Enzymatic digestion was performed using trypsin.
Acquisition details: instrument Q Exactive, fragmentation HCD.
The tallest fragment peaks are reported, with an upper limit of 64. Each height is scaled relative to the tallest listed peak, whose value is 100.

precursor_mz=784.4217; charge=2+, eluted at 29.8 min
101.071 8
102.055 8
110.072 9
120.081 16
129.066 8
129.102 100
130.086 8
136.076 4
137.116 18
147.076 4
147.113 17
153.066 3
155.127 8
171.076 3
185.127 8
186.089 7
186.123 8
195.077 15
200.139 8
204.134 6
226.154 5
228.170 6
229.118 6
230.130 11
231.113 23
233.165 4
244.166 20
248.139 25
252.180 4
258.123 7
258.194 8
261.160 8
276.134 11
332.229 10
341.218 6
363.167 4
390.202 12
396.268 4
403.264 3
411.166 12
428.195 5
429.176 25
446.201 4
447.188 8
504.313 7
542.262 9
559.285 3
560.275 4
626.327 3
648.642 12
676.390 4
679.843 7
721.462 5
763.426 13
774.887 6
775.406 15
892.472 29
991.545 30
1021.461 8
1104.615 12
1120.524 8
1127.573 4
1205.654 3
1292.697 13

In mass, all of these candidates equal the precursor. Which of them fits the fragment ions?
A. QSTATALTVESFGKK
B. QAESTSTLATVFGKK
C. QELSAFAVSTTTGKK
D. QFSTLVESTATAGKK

D, sequence QFSTLVESTATAGKK. Matched b and y ions by option: 3 for A, 2 for B, 2 for C and 13 for D.

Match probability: 98%
Identified fragments:
a1: 101.071
immonium E: 102.055
immonium F: 120.081
y1-H2O: 129.102
y1-NH3: 130.086
y1: 147.113
a2: 248.139
b2-H2O: 258.123
b2: 276.134
y3: 332.229
b3: 363.167
y4: 403.264
b4-H2O: 446.201
b4-NH3: 447.188
y5: 504.313
b5-H2O: 559.285
b5-NH3: 560.275
y7: 676.390
y8: 763.426
precursor-H2O++: 775.406
y9: 892.472
y10: 991.545
y11: 1104.615
y12: 1205.654
y13: 1292.697